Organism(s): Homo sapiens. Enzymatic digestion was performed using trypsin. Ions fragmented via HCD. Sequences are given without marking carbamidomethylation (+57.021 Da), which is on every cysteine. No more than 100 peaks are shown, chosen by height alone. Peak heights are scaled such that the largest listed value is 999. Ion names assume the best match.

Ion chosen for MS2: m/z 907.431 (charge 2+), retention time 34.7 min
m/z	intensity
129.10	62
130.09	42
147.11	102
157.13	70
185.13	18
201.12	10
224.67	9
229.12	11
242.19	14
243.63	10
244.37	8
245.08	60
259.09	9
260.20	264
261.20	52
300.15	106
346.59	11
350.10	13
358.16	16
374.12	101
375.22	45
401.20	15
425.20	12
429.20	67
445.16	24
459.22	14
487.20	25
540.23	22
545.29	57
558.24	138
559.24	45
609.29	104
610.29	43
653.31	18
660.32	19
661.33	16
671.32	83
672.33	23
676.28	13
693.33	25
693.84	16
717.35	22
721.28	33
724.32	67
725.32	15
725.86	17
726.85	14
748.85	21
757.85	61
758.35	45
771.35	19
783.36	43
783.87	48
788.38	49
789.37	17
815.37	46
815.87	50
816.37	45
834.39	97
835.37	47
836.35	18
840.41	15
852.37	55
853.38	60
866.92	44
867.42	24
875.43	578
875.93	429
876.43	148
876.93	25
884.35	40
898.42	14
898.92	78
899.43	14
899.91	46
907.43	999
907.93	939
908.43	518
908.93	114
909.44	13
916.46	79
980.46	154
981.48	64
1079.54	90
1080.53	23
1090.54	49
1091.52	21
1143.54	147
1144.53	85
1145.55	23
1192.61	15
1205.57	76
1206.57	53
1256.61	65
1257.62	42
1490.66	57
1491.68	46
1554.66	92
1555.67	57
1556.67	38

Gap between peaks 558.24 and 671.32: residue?
The interval measures 113.08 and matches leucine or isoleucine (L/I), residue mass 113.08.

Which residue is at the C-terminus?
Lysine, symbol K.

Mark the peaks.
y1+ = 147.11; y2+ = 260.20; y3+ = 375.22; y5+ = 609.29; y6+ = 724.32; y7+ = 852.37; y8+ = 980.46; y9+ = 1143.54; y10+ = 1256.61; y11++ = 693.33; y12++ = 757.85; y13++ = 815.37; b2+ = 185.13; b3+ = 300.15; b4+ = 429.20; b5+ = 558.24; b6+ = 671.32; b7+ = 834.39; b9+ = 1090.54; b10+ = 1205.57; b13+ = 1554.66; y1-H2O+ = 129.10; y1-NH3+ = 130.09; y2-H2O+ = 242.19; y5-CH4SO+ = 545.29; y6-CH4SO+ = 660.32; y7-CH4SO+ = 788.38; y9-CH4SO+ = 1079.54; y10-CH4SO+ = 1192.61; y12-CH4SO++ = 725.86; y12-H2O++ = 748.85; y13-CH4SO++ = 783.36; b5-H2O+ = 540.23; b6-H2O+ = 653.31; b13-CH4SO+ = 1490.66; a2+ = 157.13; a4+ = 401.20; prec-CH4SO++ = 875.43; prec-H2O++ = 898.42; prec-NH3++ = 898.92; prec++ = 907.43; LD-CO internal = 201.12; LD internal = 229.12; DE internal = 245.08; EE internal = 259.09; DSM(+15.99) internal = 350.10; LDE internal = 358.16; DEE internal = 374.12; KQDS internal = 459.22; LDEE internal = 487.20; y2+ M+1 = 261.20; b5+ M+1 = 559.24; y5+ M+1 = 610.29; y6-CH4SO+ M+1 = 661.33; b6+ M+1 = 672.33; y11++ M+1 = 693.84; y6+ M+1 = 725.32; y12++ M+1 = 758.35; y13-CH4SO++ M+1 = 783.87; y7+ M+1 = 853.38; prec-CH4SO++ M+1 = 875.93; prec-CH4SO++ M+2 = 876.43; prec-CH4SO++ M+3 = 876.93; prec++ M+1 = 907.93; prec++ M+2 = 908.43; prec++ M+3 = 908.93; b10+ M+1 = 1206.57; y10+ M+1 = 1257.62; b13+ M+1 = 1555.67; b13+ M+2 = 1556.67

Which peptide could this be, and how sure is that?
ALDEELYKQDSM(+15.99)DLK [almost certain]

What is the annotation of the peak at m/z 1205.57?
The ion at m/z 1205.57 is b10+, corresponding to the first 10 residues (ALDEELYKQD), charge 1+.

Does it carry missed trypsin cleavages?
Uncut after K8; total 1.